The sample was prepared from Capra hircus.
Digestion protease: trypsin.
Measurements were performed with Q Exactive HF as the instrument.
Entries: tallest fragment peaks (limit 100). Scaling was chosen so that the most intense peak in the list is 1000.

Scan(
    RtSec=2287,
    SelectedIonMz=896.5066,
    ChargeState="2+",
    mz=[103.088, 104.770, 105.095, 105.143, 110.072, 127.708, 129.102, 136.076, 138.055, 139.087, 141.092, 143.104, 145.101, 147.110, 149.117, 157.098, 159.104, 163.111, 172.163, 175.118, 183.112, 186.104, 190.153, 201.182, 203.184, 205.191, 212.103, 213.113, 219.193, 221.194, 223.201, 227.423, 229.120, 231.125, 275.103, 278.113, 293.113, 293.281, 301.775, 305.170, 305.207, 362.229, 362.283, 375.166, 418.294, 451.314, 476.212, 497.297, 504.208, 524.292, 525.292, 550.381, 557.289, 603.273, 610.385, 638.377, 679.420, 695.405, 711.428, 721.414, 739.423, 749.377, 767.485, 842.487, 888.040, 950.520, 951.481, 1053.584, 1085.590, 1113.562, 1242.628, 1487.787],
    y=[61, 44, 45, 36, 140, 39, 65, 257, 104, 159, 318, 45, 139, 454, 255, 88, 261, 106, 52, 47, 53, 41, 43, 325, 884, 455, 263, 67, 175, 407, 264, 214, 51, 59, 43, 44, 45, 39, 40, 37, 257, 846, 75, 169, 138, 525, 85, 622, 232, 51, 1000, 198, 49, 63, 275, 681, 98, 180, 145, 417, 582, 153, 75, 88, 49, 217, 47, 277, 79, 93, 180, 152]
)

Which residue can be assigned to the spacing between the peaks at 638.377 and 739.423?
The match is threonine (T): gap 101.046, residue mass 101.048.

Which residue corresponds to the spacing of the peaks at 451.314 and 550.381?
Observed difference: 99.067. Matching residue: valine (V). Residue mass: 99.068.

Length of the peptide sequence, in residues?
Residue count: 10.

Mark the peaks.
451.314,y1
550.381,y2
679.420,y3
842.487,y4
1053.584,y6
362.229,b1
525.292,b2
638.377,b3
739.423,b4
950.520,b6
1113.562,b7
1242.628,b8
721.414,b4-18
497.297,a2
610.385,a3
711.428,a4
1085.590,a7
212.103,PN internal
278.113,NY internal
293.113,YE internal
375.166,PNY internal
476.212,TPNY internal
504.208,PNYE internal
603.273,PNYEV internal
136.076,Imm-Y
305.207,intact tag

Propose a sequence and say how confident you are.
#1 (itraq8)-GYLTPNYEVK(itraq8) - confident

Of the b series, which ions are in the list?
b1, b2, b3, b4, b6, b7 and b8.

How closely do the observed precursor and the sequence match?
Theoretical m/z = 896.5087, thus error = -2.3 ppm.

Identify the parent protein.
Peptidoglycan recognition protein 1 (A0A8C2R764), residues 153 to 162 (other genes whose proteins hold it: 1).

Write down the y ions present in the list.
y1, y2, y3, y4 and y6.